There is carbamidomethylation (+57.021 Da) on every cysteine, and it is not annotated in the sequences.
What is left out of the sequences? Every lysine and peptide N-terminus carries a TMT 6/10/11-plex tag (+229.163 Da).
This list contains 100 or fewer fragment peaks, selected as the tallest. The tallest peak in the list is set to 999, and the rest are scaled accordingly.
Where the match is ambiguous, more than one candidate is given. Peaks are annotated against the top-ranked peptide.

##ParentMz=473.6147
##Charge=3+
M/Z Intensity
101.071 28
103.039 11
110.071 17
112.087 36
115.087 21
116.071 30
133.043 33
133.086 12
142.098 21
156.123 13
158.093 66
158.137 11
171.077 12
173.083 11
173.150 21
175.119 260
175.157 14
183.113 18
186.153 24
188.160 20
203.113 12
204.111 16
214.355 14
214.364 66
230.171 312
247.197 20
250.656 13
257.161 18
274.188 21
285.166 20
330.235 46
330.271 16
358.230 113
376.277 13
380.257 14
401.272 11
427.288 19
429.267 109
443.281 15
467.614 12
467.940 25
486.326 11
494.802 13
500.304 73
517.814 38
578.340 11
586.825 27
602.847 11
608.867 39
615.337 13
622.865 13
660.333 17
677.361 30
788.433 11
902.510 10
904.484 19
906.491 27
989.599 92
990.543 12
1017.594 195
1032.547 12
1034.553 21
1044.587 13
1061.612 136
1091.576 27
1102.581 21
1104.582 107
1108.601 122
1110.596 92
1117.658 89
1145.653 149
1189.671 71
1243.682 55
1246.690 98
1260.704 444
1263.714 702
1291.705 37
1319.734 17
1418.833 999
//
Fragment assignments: y_1 (175.12), y_2 (274.19), y_4²⁺ (380.26), y_7 (1061.61), b_1 (358.23), b_2 (429.27), b_3 (500.30), b_4 (660.33), b_5 (1017.59), b_6 (1145.65), b_7²⁺ (622.87), y_1-NH3 (158.09), y_2-NH3 (257.16), y_5-NH3 (902.51), y_7-NH3 (1044.59), a_1 (330.24), a_2 (401.27), a_5 (989.60), a_6 (1117.66), parent-H2O³⁺ (467.61), parent-NH3³⁺ (467.94), parent (1418.83), imm Q (101.07), imm R-NH3 (112.09), imm C(cam) (133.04), cleaved tag (230.17)
Sequence: QAACKQVR
Confidence in the match: 99%
Monoisotopic mass: 1417.8229 Da
Precursor mass error: -0.5 ppm
Explained intensity: 53%
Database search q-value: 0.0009
Source protein: Myosin-9 (MYH9, P35579)
Residues: 1831-1838
Measured neutral mass: 1417.822 Da
Residues whose order the peaks leave open: none

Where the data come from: The biological source of the sample is Homo sapiens. Enzyme used for proteolysis: trypsin. Instrument = Q Exactive HF-X. Multiply charged fragments may be listed at their singly charged m/z, since the data were charge-deconvoluted.